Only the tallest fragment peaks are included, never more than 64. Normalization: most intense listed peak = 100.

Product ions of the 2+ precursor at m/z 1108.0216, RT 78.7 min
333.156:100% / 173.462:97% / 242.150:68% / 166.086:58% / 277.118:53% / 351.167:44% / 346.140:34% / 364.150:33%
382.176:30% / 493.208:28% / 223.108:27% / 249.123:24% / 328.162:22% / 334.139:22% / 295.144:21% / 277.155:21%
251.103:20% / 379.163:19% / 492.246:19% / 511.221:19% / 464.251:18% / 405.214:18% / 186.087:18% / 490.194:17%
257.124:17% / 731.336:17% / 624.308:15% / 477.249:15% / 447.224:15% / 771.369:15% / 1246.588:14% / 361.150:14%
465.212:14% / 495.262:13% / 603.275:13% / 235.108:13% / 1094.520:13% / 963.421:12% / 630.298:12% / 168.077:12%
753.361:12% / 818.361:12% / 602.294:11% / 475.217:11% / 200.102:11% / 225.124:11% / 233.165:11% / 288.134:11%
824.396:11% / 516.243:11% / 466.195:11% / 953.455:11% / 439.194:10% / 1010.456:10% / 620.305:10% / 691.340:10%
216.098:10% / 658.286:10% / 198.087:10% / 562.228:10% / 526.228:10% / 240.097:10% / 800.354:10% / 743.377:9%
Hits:
1. FESFFLSSTQAQQSYLQGF (0.99)
PTMs: none; Formula: C103H143N23O32; Mass error: +0.8 ppm; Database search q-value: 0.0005; Specificity: one end was not made by the enzyme; Residues the ladder does not order: F1-E2, S7-Y15
Fragment ions: 166.09 = y1, 223.11 = y2, 249.12 = a2, 277.12 = b2, 328.16 = int QAQ, 333.16 = y3-H2O, 334.14 = y3-NH3, 346.14 = b3-H2O, 351.17 = y3, 361.15 = int QSY-H2O, 364.15 = b3, 379.16 = int QSY, 382.18 = int SFF, 405.21 = int YLQ, 447.22 = y4-NH3, 464.25 = y4, 492.25 = int QSYL, 493.21 = b4-H2O, 495.26 = int SFFL, 511.22 = b4, 658.29 = b5, 743.38 = a6, 753.36 = b6-H2O, 771.37 = b6, 824.40 = y7-H2O

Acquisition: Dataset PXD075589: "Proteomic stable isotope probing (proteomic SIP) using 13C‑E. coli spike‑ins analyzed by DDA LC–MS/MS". Recorded for this sample: organism: mouse gut microbiome with Escherichia coli spike-in; material: feces peptides spiked with E. coli peptides; treatment: 13C-labeled E. coli peptide spike-in; dose: 2 atom% 13C. Digestion: trypsin. Recorded with HCD fragmentation (instrument: Orbitrap Fusion).